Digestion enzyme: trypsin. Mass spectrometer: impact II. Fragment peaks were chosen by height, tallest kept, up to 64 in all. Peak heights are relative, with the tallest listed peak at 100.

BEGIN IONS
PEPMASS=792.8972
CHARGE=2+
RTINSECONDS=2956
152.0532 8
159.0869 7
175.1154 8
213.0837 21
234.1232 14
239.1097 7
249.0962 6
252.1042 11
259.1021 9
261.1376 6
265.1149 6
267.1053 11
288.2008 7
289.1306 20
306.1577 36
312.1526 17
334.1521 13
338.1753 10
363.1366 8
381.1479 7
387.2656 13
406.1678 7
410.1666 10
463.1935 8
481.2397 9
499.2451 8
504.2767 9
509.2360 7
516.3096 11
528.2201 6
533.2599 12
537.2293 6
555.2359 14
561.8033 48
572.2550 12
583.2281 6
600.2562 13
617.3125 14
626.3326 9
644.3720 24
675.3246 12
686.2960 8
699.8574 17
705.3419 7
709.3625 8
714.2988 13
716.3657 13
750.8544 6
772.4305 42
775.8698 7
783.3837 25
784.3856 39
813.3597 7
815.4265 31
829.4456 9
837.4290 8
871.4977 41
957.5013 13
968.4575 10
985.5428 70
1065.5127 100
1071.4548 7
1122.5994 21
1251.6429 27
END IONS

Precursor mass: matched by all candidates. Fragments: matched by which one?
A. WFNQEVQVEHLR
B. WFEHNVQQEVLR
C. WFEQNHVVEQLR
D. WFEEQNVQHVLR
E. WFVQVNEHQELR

B, i.e. WFEHNVQQEVLR.

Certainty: confident, 99%
Peaks accounted for:
- y2, 288.2008
- a2, 306.1577
- b2, 334.1521
- EHN internal, 381.1479
- y3, 387.2656
- b3, 463.1935
- y4, 516.3096
- FEHN internal, 528.2201
- y9^2, 561.8033
- b4, 600.2562
- y10-H2O^2, 617.3125
- y5, 644.3720
- y11^2, 699.8574
- b5, 714.2988
- y6, 772.4305
- parent-NH3^2, 784.3856
- b6, 813.3597
- y7, 871.4977
- y8, 985.5428
- y9, 1122.5994
- y10, 1251.6429